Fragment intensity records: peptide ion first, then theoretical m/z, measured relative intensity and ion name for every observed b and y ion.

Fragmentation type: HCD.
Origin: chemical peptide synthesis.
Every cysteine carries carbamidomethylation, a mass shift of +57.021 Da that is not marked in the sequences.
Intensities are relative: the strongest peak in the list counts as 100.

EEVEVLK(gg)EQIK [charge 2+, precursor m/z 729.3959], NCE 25
147.11	21	y1
259.09	44	b2
260.20	10	y2
358.16	17	b3
388.26	9	y3
486.30	3	y7 2+
487.20	34	b4
517.30	31	y4
550.82	4	y8 2+
586.27	24	b5
600.35	39	y9 2+
699.36	12	b6
759.44	68	y5
872.52	100	y6
941.49	10	b7
971.59	58	y7
1070.54	4	b8
1100.63	52	y8
1199.70	21	y9
1311.68	11	b10

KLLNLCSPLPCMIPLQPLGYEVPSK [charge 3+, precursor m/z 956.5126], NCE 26
147.11	3	y1
234.14	3	y2
331.20	31	y3
430.27	8	y4
463.76	2	b8 2+
495.27	7	y9 2+
520.30	2	b9 2+
559.31	4	y5
568.83	2	b10 2+
582.40	4	b5
648.84	10	b11 2+
664.37	38	y12 2+
714.36	11	b12 2+
720.91	3	y13 2+
722.37	3	y6
742.43	4	b6
770.91	7	b13 2+
779.39	8	y7
819.43	2	b14 2+
829.46	9	b7
892.48	2	y8
914.97	4	y16 2+
926.51	2	b8
989.53	73	y9
1039.60	53	b9
1117.59	7	y10
1230.67	4	y11
1296.68	7	b11
1327.73	100	y12
1427.72	9	b12
1440.81	5	y13
1540.80	27	b13
1571.85	2	y14

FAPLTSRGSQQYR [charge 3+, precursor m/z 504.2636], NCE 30
175.12	5	y1
219.11	9	b2
491.25	5	y8 2+
541.77	60	y9 2+
598.31	39	y10 2+
646.84	100	y11 2+
682.36	9	y12 2+

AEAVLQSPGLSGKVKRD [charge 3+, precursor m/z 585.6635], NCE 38
134.04	13	y1
201.09	100	b2
272.12	69	b3
290.15	7	y2
371.19	10	b4
395.23	7	y7 2+
418.24	5	y3
451.77	6	y8 2+
480.29	9	y9 2+
517.31	8	y4
528.81	67	y10 2+
572.33	44	y11 2+
636.36	13	y12 2+
645.40	2	y5
692.90	17	y13 2+
702.43	13	y6
742.43	3	y14 2+
777.95	2	y15 2+
789.46	24	y7
902.54	5	y8
959.56	13	y9
1056.62	46	y10
1143.65	26	y11
1271.71	3	y12

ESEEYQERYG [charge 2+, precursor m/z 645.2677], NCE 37
217.08	18	b2
239.10	11	y2
346.12	8	b3
395.20	39	y3
475.17	2	b4
524.25	47	y4
652.30	77	y5
815.37	100	y6
944.41	56	y7
1051.43	2	b8
1073.45	29	y8
1160.49	12	y9

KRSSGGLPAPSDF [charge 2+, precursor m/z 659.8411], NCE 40
166.09	79	y1
281.11	40	y2
285.20	10	b2
343.70	13	b7 2+
368.15	24	y3
392.23	17	b8 2+
427.75	6	b9 2+
459.27	2	b4
465.20	100	y4
476.27	2	b10 2+
516.29	3	b5
536.24	9	y5
573.31	38	b6
633.29	4	y6
686.39	80	b7
783.45	23	b8
854.48	91	b9
1153.60	6	b12